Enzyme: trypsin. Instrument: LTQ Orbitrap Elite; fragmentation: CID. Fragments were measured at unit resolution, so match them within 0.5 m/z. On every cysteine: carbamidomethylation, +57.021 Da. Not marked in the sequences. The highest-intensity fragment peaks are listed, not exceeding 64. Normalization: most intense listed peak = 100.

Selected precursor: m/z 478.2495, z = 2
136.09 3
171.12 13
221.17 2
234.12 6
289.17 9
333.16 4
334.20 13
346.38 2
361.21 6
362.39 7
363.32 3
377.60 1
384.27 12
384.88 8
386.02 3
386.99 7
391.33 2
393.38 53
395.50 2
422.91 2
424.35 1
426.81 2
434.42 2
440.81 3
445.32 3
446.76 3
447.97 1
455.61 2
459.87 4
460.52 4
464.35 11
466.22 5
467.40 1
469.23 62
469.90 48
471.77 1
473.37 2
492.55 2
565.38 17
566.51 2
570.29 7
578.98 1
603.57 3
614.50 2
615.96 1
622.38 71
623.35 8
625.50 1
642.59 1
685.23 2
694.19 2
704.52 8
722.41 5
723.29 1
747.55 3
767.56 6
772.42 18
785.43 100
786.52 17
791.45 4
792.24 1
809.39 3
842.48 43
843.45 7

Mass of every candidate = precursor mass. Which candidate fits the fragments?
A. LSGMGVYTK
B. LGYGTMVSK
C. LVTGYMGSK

B fits best.

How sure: near certain
Ion assignments: 234.12 = y2, 333.16 = y3, 464.35 = y4, 565.38 = y5, 622.38 = y6, 785.43 = y7, 393.38 = y7^2, 842.48 = y8, 171.12 = b2, 334.20 = b3, 391.33 = b4, 623.35 = b6, 722.41 = b7, 809.39 = b8, 384.27 = y7-H2O^2, 704.52 = b7-H2O, 791.45 = b8-H2O, 469.23 = prec-H2O^2, 136.09 = imm. Y, 566.51 = y5 iso1, 723.29 = b7 iso1, 786.52 = y7 iso1, 843.45 = y8 iso1